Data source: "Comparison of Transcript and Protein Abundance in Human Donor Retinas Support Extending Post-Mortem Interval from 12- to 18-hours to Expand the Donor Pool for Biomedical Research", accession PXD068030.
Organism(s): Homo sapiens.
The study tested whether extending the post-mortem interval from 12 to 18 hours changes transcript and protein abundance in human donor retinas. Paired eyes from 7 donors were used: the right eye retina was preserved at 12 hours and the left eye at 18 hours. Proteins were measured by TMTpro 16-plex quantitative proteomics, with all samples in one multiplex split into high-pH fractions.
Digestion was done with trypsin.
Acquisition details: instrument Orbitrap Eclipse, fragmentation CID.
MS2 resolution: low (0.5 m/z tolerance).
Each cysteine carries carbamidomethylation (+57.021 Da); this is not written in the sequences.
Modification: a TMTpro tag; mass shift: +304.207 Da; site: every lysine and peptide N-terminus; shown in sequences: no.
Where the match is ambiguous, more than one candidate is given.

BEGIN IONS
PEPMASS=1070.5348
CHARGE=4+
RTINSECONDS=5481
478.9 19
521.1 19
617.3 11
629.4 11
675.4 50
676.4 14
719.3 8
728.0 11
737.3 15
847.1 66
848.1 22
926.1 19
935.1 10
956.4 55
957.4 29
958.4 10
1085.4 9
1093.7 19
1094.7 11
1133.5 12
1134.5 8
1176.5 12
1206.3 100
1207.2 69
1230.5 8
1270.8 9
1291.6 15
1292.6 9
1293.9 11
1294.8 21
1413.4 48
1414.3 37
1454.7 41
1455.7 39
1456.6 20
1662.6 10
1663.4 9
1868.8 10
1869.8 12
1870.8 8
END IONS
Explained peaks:
- y_8^2, 478.9
- y_5, 629.4
- b_4, 675.4
- b_4 isotope, 676.4
- b_11^2, 728.0
- y_16^2, 847.1
- b_15^2, 935.1
- y_8, 956.4
- y_8 isotope, 957.4
- y_9, 1085.4
- y_21^2, 1093.7
- b_9, 1176.5
- y_23^2, 1206.3
- y_24^2, 1270.8
- b_10, 1291.6
- b_10 isotope, 1292.6
- b_22^2, 1293.9
- y_27^2, 1413.4
- b_11, 1454.7
- b_11 isotope, 1455.7
- b_30^2, 1662.6
- b_15, 1868.8
- b_15 isotope, 1869.8
Proposed peptide: GLAEPGSFLDYPSTEPQPGPELPPGDGALEPETPM[Oxidation]LPR
P(correct): 90%
Mods: oxidation on M35; Elemental formula: C185[13C]7H293N43[15N]2O63S; Precursor mass error: +2.3 ppm; Matched intensity: 66%; Bonds covered: 11 of 37; Taxon: Homo sapiens